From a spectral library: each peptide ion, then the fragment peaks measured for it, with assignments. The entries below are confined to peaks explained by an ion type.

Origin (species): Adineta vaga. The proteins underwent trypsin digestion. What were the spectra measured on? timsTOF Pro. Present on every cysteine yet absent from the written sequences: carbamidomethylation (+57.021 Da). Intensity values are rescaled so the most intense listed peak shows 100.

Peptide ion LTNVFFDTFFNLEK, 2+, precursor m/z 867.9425
    {214.119, 11} (int. NV)
    {311.172, 48} (b3-H2O)
    {315.168, 12} (int. TNV)
    {329.182, 71} (b3)
    {400.259, 98} (a4)
    {428.252, 67} (b4)
    {462.234, 15} (int. TNVF)
    {503.284, 32} (y4)
    {547.325, 38} (a5)
    {557.312, 19} (b5-H2O)
    {558.298, 18} (b5-NH3)
    {575.321, 38} (b5)
    {650.352, 59} (y5)
    {705.359, 7} (b6-NH3)
    {722.390, 11} (b6)
    {760.878, 8} (y12^2)
    {761.379, 13} (y12^2 iso1)
    {797.420, 38} (y6)
    {859.430, 18} (p-NH3^2)
    {898.465, 39} (y7)
    {921.430, 8} (b8-NH3)
    {938.472, 12} (b8)
    {1013.493, 71} (y8)
    {1160.561, 96} (y9)
    {1307.632, 100} (y10)
    {1406.695, 18} (y11)
Conf.: 99%

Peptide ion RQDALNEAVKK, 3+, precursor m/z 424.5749
    {285.166, 6} (b2)
    {400.195, 88} (b3)
    {443.238, 6} (a4)
    {445.313, 21} (y4)
    {453.219, 5} (b4-H2O)
    {454.204, 5} (b4-NH3)
    {471.233, 100} (b4)
    {494.280, 5} (y9^2)
    {556.321, 26} (a5)
    {556.345, 13} (y5-H2O)
    {574.357, 19} (y5)
    {584.315, 45} (b5)
    {671.375, 22} (y6-NH3)
    {681.329, 6} (b6-NH3)
    {688.398, 31} (y6)
    {698.351, 13} (b6)
    {784.455, 18} (y7-NH3)
    {801.488, 8} (y7)
    {810.377, 6} (b7-NH3)
    {997.496, 5} (b9)
Conf.: 99%